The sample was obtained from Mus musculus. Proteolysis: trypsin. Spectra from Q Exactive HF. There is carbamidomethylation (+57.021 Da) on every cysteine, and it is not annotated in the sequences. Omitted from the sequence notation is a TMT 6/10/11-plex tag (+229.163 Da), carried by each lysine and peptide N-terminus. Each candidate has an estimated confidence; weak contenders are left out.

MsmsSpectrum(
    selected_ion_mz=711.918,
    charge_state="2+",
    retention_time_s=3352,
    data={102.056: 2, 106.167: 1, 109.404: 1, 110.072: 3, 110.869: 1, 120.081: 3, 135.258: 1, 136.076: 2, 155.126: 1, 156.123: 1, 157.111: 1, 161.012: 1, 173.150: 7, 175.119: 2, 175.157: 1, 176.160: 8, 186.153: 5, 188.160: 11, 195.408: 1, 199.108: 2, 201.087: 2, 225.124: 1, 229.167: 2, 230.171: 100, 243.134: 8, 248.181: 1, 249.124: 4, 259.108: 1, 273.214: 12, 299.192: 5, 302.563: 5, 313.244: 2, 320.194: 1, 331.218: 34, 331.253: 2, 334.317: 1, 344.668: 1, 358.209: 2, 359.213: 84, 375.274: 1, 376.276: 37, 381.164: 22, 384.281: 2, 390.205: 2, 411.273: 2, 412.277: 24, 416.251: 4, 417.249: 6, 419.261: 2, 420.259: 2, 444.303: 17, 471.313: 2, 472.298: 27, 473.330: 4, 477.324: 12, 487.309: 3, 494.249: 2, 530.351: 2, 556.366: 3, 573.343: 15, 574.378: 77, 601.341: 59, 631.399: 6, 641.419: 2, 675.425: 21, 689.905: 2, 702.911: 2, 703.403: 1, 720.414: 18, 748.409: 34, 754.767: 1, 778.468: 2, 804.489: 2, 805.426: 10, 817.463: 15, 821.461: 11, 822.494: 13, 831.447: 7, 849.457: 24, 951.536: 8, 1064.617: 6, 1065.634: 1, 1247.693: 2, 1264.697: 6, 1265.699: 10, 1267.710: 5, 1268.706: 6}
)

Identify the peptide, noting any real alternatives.
EIEFTPTK
Est. probability: 99%
Could also be: none close

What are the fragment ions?
230.171: whole tag | 359.213: b1+ | 574.378: y3+ | 601.341: b3+ | 376.276: y1+ | 748.409: b4+ | 331.218: a1+ | 472.298: b2+ | 849.457: b5+ | 675.425: y4+ | 720.414: a4+ | 444.303: a2+ | 573.343: a3+ | 822.494: y5+ | 477.324: y2+ | 821.461: a5+ | 243.134: int. IE | 951.536: y6+ | 831.447: b5-H2O+ | 1064.617: y7+ | 249.124: int. FT | 120.081: immonium F | 556.366: y3-H2O+ | 702.911: parent-H2O++ | 102.056: immonium E | 804.489: y5-H2O+ | 390.205: int. IEF | 199.108: int. TP | 225.124: int. IE-H2O | 703.403: parent-NH3++